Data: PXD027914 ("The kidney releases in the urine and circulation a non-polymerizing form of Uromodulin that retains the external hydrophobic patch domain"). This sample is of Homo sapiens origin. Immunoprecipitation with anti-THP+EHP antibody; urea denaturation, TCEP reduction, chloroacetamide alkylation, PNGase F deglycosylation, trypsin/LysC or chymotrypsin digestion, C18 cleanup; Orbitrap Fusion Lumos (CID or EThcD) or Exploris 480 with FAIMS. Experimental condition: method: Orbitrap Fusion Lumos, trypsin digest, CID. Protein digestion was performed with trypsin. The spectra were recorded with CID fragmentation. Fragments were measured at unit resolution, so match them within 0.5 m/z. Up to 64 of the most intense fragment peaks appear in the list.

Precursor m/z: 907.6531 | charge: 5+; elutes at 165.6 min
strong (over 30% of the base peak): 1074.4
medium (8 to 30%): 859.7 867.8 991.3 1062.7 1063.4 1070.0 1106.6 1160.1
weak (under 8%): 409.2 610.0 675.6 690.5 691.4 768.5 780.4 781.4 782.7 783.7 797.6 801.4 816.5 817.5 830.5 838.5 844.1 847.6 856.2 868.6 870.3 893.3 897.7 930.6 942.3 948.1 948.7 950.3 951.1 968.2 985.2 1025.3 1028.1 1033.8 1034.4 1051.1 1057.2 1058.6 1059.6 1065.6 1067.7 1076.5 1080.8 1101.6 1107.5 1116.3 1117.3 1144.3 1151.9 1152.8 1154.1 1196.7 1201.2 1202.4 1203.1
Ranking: {"LEPVHLQLQC[+57.0215]MSQEQLAQVAAN[+0.9840]ATKEFTEAFLGC[+57.0215]PAIHPR": "55%", "another sequence or form": "45%"}
Annotation:
690.5,y6
691.4,y6 M+1
817.5,b7
847.6,b14^2
867.8,y24^3
930.6,b8
1058.6,b9
1059.6,b9 M+1
1062.7,y29^3
1106.6,y30^3
1151.9,y21^2
1201.2,y22^2